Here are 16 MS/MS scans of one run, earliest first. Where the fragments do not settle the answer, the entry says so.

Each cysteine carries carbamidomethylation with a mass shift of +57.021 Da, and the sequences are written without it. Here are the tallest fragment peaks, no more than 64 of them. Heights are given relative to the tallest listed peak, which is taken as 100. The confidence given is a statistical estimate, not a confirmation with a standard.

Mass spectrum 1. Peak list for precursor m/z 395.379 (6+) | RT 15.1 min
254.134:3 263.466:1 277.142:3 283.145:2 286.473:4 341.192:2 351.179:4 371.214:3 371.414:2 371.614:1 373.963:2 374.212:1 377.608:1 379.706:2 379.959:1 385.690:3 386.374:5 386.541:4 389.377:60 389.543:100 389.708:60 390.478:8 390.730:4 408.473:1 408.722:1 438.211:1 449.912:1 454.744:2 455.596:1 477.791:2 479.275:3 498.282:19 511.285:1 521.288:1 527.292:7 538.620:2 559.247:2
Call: RVRCESSGAM[Oxidation]VPKDKAIKRY - less likely, 30% or YDAPVGGTLLRTFTPAAANAVYV - less likely, 5% or something else - more likely than not, 65%
Identified fragments (best match): 263.466: b6+++, 351.179: b5++, 385.690: b6-H2O++, 438.211: b7++, 455.596: y11+++, 479.275: y12+++, 498.282: y13+++, 527.292: y14+++

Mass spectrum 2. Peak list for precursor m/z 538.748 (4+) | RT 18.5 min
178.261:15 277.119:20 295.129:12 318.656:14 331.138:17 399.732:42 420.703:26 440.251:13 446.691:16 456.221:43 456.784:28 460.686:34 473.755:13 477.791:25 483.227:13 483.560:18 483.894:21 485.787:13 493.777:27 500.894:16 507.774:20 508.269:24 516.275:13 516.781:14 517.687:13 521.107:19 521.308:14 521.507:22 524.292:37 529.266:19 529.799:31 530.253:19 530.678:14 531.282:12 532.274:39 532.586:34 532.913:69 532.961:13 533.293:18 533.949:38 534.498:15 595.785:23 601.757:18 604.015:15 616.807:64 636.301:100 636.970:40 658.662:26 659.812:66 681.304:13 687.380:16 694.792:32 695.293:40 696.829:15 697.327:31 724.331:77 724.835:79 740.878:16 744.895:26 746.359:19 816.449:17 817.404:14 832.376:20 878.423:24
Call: HAEHGEVCPANWKPGSKTM[Oxidation] - highly likely, 85% or something else - less likely, 15%
Intensity explained: 21%; Bonds covered: 6 of 18
Identified fragments: 318.656: y6++, 331.138: b6++, 460.686: b8++, 534.498: prec-NH3++++, 601.757: b11++, 616.807: y11++, 636.301: y6+, 694.792: b12++, 695.293: b12++ isotope, 696.829: y12++, 746.359: y13++

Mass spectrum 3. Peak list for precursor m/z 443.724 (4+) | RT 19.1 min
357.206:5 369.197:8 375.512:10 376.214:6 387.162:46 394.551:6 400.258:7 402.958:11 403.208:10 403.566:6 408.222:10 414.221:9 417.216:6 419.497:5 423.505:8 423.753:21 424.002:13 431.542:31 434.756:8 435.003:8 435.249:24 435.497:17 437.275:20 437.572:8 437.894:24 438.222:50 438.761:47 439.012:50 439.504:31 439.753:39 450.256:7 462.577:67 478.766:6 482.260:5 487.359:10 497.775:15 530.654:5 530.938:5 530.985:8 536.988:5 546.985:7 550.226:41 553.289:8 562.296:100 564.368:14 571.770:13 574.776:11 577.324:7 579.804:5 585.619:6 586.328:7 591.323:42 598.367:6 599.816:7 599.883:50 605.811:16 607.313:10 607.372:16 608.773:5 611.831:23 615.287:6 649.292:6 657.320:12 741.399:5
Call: RDDYVEKDRSRGIY - highly likely, 90%
Intensity explained: 30%; Bonds covered: 6 of 13
Identified fragments: 376.214: y6++, 387.162: b3+, 408.222: y10+++, 462.577: y11+++, 497.775: y8++, 530.938: b13+++, 550.226: b4+, 553.289: y9-H2O++, 562.296: y9++, 611.831: y10++, 649.292: b5+

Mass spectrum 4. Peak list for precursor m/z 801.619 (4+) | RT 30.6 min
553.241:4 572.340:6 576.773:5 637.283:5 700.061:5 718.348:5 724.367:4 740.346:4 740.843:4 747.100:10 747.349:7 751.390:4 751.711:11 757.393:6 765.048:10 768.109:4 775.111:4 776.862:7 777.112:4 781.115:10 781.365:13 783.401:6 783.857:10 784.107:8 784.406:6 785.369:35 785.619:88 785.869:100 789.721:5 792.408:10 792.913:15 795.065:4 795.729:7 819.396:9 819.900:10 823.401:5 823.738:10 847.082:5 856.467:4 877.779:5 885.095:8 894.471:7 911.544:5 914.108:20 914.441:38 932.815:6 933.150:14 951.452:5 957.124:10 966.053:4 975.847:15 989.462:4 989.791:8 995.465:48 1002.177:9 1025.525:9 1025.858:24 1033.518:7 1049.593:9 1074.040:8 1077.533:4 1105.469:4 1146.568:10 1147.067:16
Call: AM[Oxidation]DESNATCGKRLDSIGVENTEENRRAY picked at isotope +1 - highly likely, 90%
Intensity explained: 52%; Bonds covered: 9 of 27
Identified fragments: 576.773: y9++, 785.369: prec-CH4SO++++, 785.619: prec-CH4SO++++ isotope, 785.869: prec-CH4SO++++ 2nd isotope, 789.721: y20+++, 819.396: y14++, 819.900: y14++ isotope, 823.401: y21+++, 823.738: y21+++ isotope, 847.082: y22+++, 885.095: y23+++, 914.108: y24+++, 914.441: y24+++ isotope, 957.124: y25+++, 995.465: y26+++

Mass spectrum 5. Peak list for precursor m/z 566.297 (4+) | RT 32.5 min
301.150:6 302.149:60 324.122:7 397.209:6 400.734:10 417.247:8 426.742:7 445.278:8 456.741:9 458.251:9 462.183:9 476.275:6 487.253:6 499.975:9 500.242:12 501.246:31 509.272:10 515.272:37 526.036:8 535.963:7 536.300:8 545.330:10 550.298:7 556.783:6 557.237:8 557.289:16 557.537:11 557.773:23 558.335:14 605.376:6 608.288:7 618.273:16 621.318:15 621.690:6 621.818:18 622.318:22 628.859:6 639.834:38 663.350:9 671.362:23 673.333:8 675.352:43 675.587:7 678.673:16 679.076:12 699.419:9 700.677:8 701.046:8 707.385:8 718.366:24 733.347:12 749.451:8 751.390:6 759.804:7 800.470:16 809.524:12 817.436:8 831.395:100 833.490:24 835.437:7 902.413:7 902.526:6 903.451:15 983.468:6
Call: VKLVDDNQAM[Oxidation]ANESRKIKW picked at isotope +1 - less likely, 35% or something else - more likely than not, 65%
Identified fragments: 456.741: b8++, 556.783: b10-H2O++, 557.289: b10-H2O++ isotope, 639.834: y10++, 675.352: y11++, 678.673: y17+++, 800.470: y6-NH3+, 902.413: y15-H2O++

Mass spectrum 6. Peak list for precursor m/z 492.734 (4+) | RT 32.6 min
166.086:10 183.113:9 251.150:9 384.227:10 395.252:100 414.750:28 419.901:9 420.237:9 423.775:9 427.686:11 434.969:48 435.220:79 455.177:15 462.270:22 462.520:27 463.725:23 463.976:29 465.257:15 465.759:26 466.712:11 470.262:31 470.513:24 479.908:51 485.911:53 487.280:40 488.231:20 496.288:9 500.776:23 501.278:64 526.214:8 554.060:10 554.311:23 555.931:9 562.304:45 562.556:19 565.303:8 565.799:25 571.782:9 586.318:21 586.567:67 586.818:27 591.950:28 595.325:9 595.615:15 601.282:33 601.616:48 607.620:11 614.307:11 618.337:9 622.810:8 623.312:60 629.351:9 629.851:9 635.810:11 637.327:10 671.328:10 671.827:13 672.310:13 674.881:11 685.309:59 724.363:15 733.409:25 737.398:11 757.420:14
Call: no confident match

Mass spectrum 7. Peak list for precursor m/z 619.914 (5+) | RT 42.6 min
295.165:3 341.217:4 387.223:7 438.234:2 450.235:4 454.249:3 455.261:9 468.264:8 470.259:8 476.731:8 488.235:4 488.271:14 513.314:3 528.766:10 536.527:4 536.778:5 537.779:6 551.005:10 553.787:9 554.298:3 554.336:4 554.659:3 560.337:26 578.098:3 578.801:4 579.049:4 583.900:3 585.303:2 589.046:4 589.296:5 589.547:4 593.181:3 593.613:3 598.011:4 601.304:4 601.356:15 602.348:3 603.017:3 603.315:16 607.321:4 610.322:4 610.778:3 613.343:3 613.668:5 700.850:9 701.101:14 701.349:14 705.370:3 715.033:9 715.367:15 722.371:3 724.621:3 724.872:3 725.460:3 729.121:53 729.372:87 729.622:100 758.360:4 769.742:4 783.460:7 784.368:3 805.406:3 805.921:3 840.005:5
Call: unidentified

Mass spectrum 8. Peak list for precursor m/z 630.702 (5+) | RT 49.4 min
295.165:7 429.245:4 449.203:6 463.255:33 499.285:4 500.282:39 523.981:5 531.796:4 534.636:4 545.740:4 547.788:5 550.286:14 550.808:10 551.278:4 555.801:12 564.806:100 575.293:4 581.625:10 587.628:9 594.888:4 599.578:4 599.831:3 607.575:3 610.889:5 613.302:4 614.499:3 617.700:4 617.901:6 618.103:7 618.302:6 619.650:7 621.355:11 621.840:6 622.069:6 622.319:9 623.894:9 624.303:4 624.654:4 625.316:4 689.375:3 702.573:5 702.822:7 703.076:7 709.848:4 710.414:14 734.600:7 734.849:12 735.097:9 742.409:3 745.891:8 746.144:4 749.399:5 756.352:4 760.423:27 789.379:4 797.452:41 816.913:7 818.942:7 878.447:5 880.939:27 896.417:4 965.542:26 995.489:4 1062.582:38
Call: VNKAM[Oxidation]SHVEGGWPKDVDYTEAEHTIRY picked at isotope +1 - about even, 40% or something else - about even, 60%
Identified fragments: 551.278: y9-H2O++, 617.700: prec-CH4SO^5, 617.901: prec-CH4SO^5 isotope, 618.103: prec-CH4SO^5 2nd isotope, 618.302: prec-CH4SO^5 3rd isotope, 689.375: y5+

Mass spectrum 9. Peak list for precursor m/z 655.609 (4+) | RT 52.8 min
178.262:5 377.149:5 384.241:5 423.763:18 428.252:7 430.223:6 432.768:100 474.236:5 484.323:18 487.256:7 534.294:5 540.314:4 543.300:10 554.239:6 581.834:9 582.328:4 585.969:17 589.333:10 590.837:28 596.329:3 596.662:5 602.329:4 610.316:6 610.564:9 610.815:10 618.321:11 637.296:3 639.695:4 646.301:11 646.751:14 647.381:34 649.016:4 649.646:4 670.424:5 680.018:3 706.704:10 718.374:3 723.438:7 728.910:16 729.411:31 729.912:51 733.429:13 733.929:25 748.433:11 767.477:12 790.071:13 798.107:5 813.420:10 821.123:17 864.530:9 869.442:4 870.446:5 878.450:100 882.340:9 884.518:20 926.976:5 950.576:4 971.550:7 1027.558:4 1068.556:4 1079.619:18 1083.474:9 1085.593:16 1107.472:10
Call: QGRTAGAVEGVARAFAAAAPAVAPQPAL picked at isotope +1 - about even, 60% or something else - about even, 40%
Identified fragments: 585.969: b19+++, 596.329: y6+, 618.321: b20+++, 869.442: b19-H2O++, 878.450: b19++, 926.976: b20++

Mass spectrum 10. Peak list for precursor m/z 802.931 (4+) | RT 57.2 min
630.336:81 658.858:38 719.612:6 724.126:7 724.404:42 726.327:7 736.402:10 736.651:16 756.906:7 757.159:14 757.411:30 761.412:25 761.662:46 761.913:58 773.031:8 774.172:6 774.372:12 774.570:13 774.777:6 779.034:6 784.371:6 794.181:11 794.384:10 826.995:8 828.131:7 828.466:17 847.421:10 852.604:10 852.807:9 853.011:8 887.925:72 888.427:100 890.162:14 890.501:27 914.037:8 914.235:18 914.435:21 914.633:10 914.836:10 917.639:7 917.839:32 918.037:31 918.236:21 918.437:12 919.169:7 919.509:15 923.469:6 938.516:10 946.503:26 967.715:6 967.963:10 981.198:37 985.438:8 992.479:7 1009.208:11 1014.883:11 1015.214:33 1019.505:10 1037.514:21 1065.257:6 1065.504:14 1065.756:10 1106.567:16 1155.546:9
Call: ARLANVPVAATHDPKATKETVPTLSVSGETF picked at isotope +1 - about even, 60% or something else - about even, 40%
Identified fragments: 658.858: b13++, 724.404: b21+++, 726.327: y7+, 828.131: b24+++, 828.466: b24+++ isotope, 890.162: b26+++, 890.501: b26+++ isotope, 919.169: b27+++, 919.509: b27+++ isotope, 946.503: y18++, 981.198: b29+++, 1014.883: b30+++, 1015.214: b30+++ isotope, 1019.505: y10-H2O+, 1037.514: y10+

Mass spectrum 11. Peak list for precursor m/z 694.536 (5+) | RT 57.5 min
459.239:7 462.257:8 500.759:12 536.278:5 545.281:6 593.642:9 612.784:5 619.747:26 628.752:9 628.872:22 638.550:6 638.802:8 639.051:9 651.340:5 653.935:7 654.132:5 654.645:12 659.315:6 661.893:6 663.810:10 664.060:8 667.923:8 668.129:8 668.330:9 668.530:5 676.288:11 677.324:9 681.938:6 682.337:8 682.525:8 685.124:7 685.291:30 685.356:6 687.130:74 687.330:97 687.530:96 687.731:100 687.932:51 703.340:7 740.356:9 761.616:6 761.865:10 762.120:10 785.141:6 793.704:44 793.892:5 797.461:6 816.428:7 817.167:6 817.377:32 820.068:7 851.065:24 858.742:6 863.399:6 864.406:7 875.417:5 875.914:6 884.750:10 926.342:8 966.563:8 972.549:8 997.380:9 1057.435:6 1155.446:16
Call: DYKPGAALTTACDDDVEAQCPRGVRSRAGAIF picked at isotope +1 - about even, 60% or something else - about even, 40%
Identified fragments: 459.239: b9++, 500.759: b10-H2O++, 536.278: b11-H2O++, 545.281: b11++, 703.340: b7+, 740.356: y20+++, 793.704: y21+++, 816.428: b8+, 817.377: y22+++, 851.065: y23+++, 884.750: y24+++

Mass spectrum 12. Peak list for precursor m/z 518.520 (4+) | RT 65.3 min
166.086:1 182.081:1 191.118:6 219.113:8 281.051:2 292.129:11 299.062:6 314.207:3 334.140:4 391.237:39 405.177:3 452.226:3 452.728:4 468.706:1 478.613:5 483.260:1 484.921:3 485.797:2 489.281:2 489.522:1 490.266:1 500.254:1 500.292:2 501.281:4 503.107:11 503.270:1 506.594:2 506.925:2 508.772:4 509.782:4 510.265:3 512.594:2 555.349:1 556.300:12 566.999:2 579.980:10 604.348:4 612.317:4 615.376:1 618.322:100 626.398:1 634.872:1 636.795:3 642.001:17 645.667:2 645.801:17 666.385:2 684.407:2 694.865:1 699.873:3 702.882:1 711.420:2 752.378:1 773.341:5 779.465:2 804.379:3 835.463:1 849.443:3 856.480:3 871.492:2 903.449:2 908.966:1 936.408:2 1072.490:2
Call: FADALTAEAERDSRIVAVH - highly likely, 90%
Intensity explained: 63%; Bonds covered: 7 of 18
Identified fragments: 191.118: a2+, 219.113: b2+, 334.140: b3+, 391.237: y7++, 405.177: b4+, 484.921: y13+++, 500.254: b5-H2O+, 556.300: y15+++, 579.980: y16+++, 618.322: y17+++, 636.795: b12-H2O++, 642.001: y18+++, 645.801: b12++, 908.966: b17++

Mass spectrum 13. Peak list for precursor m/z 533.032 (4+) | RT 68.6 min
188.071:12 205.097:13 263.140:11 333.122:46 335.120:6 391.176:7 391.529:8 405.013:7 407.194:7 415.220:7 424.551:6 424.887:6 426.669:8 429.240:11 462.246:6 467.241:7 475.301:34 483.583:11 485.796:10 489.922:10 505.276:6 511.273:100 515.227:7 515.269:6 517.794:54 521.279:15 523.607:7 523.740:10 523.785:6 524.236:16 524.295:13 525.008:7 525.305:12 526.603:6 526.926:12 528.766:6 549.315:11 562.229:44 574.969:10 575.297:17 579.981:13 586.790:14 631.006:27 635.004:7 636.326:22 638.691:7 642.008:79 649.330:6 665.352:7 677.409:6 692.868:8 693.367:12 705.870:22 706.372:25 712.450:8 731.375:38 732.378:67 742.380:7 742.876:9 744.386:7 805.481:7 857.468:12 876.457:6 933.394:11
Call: CSRSKDVIEPVLKPQWW picked at isotope +1 - highly likely, 85% or something else - less likely, 15%
Intensity explained: 22%; Bonds covered: 5 of 16
Identified fragments: 205.097: y1+, 391.176: y2+, 391.529: b10+++, 424.551: b11+++, 424.887: b11+++ isotope, 429.240: y6++, 462.246: b12+++, 579.981: b15+++, 586.790: b10++, 636.326: b11++, 642.008: b16+++, 692.868: b12++, 693.367: b12++ isotope, 744.386: y5+, 857.468: y6+

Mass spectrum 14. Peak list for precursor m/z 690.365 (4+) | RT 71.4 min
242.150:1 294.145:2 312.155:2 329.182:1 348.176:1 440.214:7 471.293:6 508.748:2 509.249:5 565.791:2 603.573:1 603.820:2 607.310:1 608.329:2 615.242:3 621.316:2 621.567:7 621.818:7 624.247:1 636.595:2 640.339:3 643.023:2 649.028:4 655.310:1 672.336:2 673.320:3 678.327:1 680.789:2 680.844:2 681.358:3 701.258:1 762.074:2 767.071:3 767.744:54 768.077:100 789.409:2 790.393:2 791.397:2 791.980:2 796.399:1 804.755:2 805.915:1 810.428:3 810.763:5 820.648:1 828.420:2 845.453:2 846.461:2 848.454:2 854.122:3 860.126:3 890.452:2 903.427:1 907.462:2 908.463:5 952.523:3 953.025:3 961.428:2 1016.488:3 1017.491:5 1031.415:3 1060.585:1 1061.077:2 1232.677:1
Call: GSHAERARRDSTLALTAWRPHVRD - less likely, 35% or something else - more likely than not, 65%
Identified fragments: 509.249: y4-NH3+, 1061.077: y18++, 1232.677: y10-H2O+

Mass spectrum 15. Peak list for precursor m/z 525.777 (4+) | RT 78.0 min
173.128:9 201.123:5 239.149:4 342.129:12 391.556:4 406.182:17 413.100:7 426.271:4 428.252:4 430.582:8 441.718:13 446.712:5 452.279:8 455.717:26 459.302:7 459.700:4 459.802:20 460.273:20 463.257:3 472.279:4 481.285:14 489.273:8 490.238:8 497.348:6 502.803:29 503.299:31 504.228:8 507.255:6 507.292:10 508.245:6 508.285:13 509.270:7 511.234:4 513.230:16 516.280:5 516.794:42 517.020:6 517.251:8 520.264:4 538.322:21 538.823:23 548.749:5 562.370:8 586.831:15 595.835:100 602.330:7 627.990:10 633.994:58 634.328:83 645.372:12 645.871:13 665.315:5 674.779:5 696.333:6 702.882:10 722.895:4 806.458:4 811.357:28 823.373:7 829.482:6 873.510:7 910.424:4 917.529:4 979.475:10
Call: SLAHSEADVDATIAAARRVF - highly likely, 90%
Intensity explained: 59%; Bonds covered: 7 of 19
Identified fragments: 173.128: a2+, 201.123: b2+, 406.182: b8++, 430.582: y12+++, 446.712: b9-H2O++, 452.279: y8++, 455.717: b9++, 502.803: y9++, 504.228: b10-H2O++, 513.230: b10++, 538.322: y10++, 538.823: y10++ isotope, 548.749: b11++, 586.831: y11-H2O++, 595.835: y11++, 633.994: y18+++, 634.328: y18+++ isotope, 645.372: y12++, 645.871: y12++ isotope, 696.333: b7+, 702.882: y13++, 811.357: b8+, 910.424: b9+

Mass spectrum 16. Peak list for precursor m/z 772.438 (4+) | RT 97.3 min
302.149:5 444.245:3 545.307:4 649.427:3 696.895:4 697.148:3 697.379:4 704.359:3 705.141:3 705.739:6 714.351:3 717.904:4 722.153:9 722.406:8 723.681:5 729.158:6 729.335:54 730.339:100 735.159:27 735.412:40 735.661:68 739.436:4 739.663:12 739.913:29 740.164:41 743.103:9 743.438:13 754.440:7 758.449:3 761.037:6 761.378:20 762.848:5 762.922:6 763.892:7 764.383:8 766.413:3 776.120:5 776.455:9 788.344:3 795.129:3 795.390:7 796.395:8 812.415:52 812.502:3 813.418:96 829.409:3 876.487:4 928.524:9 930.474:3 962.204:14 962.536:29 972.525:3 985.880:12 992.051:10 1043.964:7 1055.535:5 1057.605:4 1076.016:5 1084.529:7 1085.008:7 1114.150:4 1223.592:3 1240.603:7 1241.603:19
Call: PVPTLRPFRSIKRMWSRRGQKHQQP - less likely, 30% or something else - more likely than not, 70%
Identified fragments: 704.359: y11++, 761.378: y12-NH3++

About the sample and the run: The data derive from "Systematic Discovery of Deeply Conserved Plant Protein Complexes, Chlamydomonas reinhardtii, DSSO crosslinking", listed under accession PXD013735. Sample organism: Chlamydomonas reinhardtii. Conditions of this sample: run type: fraction series; strain: UTEX 90; material: whole-cell native extract; treatment: DSSO crosslinking (0.5 mM, 1 hour); extract: size exclusion chromatography fraction of native extract; fraction: SEC fraction 14. Protein cleavage by chymotrypsin. The fragmentation method was CID, and the measurements were made on Orbitrap Fusion Lumos.